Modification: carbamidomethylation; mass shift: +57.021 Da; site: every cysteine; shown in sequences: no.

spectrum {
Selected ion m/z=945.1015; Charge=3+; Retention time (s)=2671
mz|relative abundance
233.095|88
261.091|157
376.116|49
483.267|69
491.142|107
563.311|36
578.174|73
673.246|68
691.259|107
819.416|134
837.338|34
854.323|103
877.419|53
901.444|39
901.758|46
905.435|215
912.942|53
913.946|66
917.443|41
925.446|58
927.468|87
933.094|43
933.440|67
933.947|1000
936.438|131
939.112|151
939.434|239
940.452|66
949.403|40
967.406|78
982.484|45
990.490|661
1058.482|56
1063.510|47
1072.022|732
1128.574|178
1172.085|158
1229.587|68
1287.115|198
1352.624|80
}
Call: MEDDSLYLGGDWQFNHFSKLTSSR 90%
PTMs: none
Monoisotopic mass: 2832.2813 Da
Precursor mass error: +0.5 ppm
Explained intensity: 80%
Bond coverage: 10 of 23
Peak identities: y5 at 563.311 | y13++ at 819.416 | y15++ at 905.435 | y16++ at 933.947 | y17++ at 990.490 | y18++ at 1072.022 | y19++ at 1128.574 | y20++ at 1172.085 | y21++ at 1229.587 | y22++ at 1287.115 | b2 at 261.091 | b3 at 376.116 | b4 at 491.142 | b5 at 578.174 | b6 at 691.259 | b7 at 854.323 | b8 at 967.406 | y16-NH3++ at 925.446 | y18-NH3++ at 1063.510 | b6-H2O at 673.246 | b8-H2O at 949.403 | a2 at 233.095 | precursor-NH3+++ at 939.434

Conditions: How were the ions fragmented? By HCD. Source: synthetic peptides.